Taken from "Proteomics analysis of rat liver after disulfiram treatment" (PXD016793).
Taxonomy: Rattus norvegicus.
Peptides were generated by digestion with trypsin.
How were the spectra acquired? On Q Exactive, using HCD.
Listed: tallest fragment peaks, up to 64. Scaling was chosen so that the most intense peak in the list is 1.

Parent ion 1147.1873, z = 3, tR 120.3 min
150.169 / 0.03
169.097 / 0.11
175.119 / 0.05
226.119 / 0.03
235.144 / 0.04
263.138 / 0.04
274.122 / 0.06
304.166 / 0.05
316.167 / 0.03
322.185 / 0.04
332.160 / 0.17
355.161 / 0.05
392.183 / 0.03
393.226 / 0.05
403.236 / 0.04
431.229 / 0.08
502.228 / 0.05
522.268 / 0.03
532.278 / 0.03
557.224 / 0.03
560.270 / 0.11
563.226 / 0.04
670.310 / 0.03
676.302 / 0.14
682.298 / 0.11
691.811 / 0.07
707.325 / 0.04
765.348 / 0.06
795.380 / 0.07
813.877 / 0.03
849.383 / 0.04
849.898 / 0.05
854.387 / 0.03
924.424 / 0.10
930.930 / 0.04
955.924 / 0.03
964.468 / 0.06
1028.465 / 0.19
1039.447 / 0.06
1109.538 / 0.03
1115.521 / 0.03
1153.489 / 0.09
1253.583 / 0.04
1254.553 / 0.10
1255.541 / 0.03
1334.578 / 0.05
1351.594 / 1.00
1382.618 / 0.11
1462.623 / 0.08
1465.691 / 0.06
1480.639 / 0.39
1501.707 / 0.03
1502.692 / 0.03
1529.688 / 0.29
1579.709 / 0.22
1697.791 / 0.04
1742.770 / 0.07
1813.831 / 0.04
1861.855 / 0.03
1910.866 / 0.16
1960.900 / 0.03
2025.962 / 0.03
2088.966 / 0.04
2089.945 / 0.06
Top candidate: LC[+57.0215]M[+15.9949]AALSHQPQEFPAYVEPTNDEIC[+57.0215]EAFR (0.99)
Modifications: carbamidomethylation on C2, oxidation on M3 and carbamidomethylation on C25
Elemental formula: C149H223N39O49S3
Monoisotopic mass: 3438.5319 Da
Intensity explained: 89%
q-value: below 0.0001
Protein match: Vitamin D-binding protein (Gc, P04276)
Location: 121-149
Species: Rattus norvegicus
Order not shown by the fragments: L1-C2, M3-A5, L6-Q9, P10-Q11
Peak labels: 169.097 PA internal, 175.119 y1, 226.119 QP internal, 235.144 YV-CO internal, 263.138 YV internal, 274.122 b2, 316.167 FPA internal, 322.185 y2, 332.160 PAY internal, 355.161 PQE internal, 392.183 YVE internal, 393.226 y3, 431.229 PAYV internal, 502.228 PQEF internal, 522.268 y4, 557.224 PTNDE internal, 560.270 PAYVE internal, 563.226 b5, 676.302 y11^2, 682.298 y5, 691.811 b12^2, 765.348 b13^2, 795.380 y6, 813.877 b14^2, 849.383 b15^2, 924.424 y7, 930.930 b16^2, 955.924 y16^2, 964.468 b9-CH4SO, 1028.465 b9, 1039.447 y8, 1153.489 y9, 1253.583 b11, 1254.553 y10, 1334.578 y11-NH3, 1351.594 y11, 1382.618 b12, 1462.623 y12-H2O, 1465.691 y25-H2O^2, 1480.639 y12, 1501.707 y26-NH3^2, 1529.688 b13, 1579.709 y13, 1697.791 b15, 1742.770 y14, 1813.831 y15, 1910.866 y16, 2088.966 b18